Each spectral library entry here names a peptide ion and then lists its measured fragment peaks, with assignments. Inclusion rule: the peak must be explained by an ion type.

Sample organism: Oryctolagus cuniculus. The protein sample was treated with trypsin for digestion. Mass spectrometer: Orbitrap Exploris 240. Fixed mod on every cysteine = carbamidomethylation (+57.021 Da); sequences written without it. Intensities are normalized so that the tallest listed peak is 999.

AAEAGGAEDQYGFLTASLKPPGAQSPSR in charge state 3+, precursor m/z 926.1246
115.0869 168 a(2)
120.0809 140 imm(F)
129.0658 44 internal AG
136.0758 129 imm(Y)
143.0818 227 b(2)
173.0918 49 internal TA
175.1194 271 y(1)
201.0881 92 internal AE
215.1395 49 internal LT
226.1201 44 internal PGA
272.1245 222 b(3)
448.7352 95 y(9) 2+
799.4091 95 y(8)
878.4370 47 y(9)-H2O
879.4290 64 y(9)-NH3
896.4625 999 y(9)
938.9977 63 y(18) 2+
994.5123 64 y(19)-NH3 2+
1024.5593 135 y(10)
1060.5298 62 y(20) 2+
1125.0695 50 y(21) 2+
1137.6301 60 y(11)
1217.5936 73 y(24) 2+
1224.6631 99 y(12)
1295.7028 78 y(13)
1317.6469 187 y(26) 2+
1396.7557 105 y(14)
1509.8524 53 y(15)
1713.9438 50 y(17)
Conf.: 0.99